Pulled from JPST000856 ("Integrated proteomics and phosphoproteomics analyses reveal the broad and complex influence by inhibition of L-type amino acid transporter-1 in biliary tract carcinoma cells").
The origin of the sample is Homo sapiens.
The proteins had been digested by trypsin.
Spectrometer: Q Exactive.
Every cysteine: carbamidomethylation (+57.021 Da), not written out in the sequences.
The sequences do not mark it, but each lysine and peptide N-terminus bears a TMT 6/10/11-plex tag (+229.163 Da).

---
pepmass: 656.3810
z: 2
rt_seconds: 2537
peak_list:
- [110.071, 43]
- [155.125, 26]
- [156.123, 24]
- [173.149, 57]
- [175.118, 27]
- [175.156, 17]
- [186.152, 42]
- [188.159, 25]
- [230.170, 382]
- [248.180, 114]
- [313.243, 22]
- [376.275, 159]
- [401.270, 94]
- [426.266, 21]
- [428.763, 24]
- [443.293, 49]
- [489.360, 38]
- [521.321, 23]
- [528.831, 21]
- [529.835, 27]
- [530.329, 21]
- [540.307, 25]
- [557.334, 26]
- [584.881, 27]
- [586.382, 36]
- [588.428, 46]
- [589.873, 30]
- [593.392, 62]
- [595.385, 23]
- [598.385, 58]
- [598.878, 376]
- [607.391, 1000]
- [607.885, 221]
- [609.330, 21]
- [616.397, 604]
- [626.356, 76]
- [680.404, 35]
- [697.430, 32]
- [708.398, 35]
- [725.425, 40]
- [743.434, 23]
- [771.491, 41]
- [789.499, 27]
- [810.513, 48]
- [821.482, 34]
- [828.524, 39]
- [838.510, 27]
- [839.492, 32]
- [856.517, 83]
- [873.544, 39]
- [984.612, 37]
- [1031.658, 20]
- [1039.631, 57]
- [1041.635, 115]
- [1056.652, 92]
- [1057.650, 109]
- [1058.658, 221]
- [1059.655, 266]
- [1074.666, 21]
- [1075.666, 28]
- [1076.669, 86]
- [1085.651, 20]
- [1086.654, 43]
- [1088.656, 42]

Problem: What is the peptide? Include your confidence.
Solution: GRGGS(ph)VIK
Probability: 99%
Runners-up: none close

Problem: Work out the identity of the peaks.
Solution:
230.17 whole tag
376.28 y1
426.27 b2-NH3
443.29 b2
489.36 y2
540.31 b4-NH3
557.33 b4
588.43 y3
607.39 prec-H3PO4²⁺
626.36 b5-H3PO4
725.43 b6-H3PO4
771.49 y6-H3PO4
838.51 b7-H3PO4